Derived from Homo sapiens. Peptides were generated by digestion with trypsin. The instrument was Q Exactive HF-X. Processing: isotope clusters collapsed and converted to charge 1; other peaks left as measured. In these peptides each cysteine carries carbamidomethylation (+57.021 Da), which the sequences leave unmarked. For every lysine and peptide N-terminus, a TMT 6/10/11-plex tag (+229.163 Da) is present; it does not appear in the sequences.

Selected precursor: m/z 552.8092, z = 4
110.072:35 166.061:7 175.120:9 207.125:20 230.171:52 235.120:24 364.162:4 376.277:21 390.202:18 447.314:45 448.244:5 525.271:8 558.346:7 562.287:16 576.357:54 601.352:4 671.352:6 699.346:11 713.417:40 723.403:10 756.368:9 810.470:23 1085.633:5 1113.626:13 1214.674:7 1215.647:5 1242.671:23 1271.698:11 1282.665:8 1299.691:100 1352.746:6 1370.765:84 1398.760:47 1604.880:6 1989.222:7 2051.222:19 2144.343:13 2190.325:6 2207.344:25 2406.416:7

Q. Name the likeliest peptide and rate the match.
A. SMNHGKEGVPHEAK (99%)

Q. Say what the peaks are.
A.
110.072: immonium H
207.125: PH-CO internal
230.171: cleaved tag
235.120: PH internal
364.162: PHE internal
376.277: y1
447.314: y2
448.244: b2
558.346: y3-H2O
562.287: b3
576.357: y3
601.352: GKEG internal
671.352: a4
699.346: b4
713.417: y4
756.368: b5
810.470: y5
1085.633: a6
1113.626: b6
1214.674: a7
1242.671: b7
1271.698: a8
1282.665: b8-NH3
1299.691: b8
1370.765: a9
1398.760: b9